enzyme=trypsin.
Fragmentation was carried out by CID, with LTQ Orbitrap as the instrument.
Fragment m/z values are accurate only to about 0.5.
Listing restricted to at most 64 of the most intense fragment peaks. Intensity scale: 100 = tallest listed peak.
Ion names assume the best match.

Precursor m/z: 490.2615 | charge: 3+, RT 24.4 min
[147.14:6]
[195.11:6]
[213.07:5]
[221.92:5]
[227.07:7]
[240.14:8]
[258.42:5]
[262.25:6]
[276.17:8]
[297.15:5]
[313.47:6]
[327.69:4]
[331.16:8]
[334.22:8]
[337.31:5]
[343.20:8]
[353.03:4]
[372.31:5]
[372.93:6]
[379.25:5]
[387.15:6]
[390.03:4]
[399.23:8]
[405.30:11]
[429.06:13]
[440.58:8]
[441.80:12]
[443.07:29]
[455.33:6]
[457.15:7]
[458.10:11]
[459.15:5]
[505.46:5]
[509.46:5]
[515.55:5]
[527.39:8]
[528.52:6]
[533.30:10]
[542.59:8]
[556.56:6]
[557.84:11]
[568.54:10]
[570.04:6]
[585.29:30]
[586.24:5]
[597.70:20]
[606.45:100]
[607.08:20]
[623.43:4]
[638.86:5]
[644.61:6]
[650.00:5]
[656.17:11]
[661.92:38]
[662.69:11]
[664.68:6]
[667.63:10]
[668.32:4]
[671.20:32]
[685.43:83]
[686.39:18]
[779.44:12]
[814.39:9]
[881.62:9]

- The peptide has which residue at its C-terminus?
  K, that is, lysine.

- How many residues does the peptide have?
  Peptide length = 13 residues.

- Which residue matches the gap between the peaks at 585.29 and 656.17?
  Gap: 70.88 | Match: alanine (A) | Residue mass: 71.04

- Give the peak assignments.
  147.14 (y(1)), 331.16 (y(3)), 685.43 (y(6)), 343.20 (y(6)^2), 443.07 (y(8)^2), 557.84 (y(10)^2), 606.45 (y(11)^2), 671.20 (y(12)^2), 585.29 (b(5)), 656.17 (b(6)), 881.62 (b(8)), 505.46 (b(9)^2), 570.04 (b(10)^2), 661.92 (b(12)^2), 240.14 (b(2)-18), 586.24 (b(5)+i), 686.39 (y(6)+i)

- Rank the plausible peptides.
  KEPDDAKPKEPSK, confident